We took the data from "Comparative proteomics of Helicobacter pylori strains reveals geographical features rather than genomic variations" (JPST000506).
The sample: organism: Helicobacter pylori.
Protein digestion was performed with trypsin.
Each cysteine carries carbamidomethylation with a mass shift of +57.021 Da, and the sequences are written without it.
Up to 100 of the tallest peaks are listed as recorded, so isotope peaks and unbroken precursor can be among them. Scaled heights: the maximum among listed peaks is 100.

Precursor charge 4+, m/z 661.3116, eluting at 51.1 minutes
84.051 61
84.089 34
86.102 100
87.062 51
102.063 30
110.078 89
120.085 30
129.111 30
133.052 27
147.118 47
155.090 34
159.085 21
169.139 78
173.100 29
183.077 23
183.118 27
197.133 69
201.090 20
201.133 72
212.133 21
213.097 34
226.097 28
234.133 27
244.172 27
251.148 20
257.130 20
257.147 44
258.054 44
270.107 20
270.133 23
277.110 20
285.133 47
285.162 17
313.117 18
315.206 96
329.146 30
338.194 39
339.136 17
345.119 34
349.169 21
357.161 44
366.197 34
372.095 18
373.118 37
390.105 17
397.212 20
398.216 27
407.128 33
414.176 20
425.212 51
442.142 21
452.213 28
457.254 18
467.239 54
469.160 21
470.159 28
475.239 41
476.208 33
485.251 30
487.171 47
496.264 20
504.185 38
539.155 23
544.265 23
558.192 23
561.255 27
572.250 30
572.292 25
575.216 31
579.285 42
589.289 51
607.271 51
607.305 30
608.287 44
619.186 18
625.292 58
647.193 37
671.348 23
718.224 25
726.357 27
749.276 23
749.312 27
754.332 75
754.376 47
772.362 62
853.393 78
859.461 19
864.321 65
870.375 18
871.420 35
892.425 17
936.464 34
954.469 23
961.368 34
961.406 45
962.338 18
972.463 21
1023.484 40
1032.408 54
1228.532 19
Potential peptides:
#1 EASSIHFVTSQNIPVAPDCNCPAK, 99%
Modified residues: only the fixed ones
Chemical formula: C112H176N32O38S2
Theoretical neutral mass: 2641.2265 Da
Mass error: -3.5 ppm
Intensity explained: 32%
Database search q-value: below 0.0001
Explained peaks:
ion	m/z
y1	147.118
y3	315.206
y4	475.239
y5	589.289
y6	749.312
y7	864.321
y8	961.368
y9	1032.408
y11	1228.532
b2	201.090
b6	625.292
b7	772.362
b8	871.420
b9	972.463
y5-NH3	572.250
b2-H2O	183.077
b3-H2O	270.107
b6-H2O	607.271
b7-H2O	754.332
b8-H2O	853.393
b9-H2O	954.469
internal PDC	373.118
internal DCN	390.105
internal IHF	398.216
internal SSIH	425.212
internal SIHF	485.251
internal PDCNC	647.193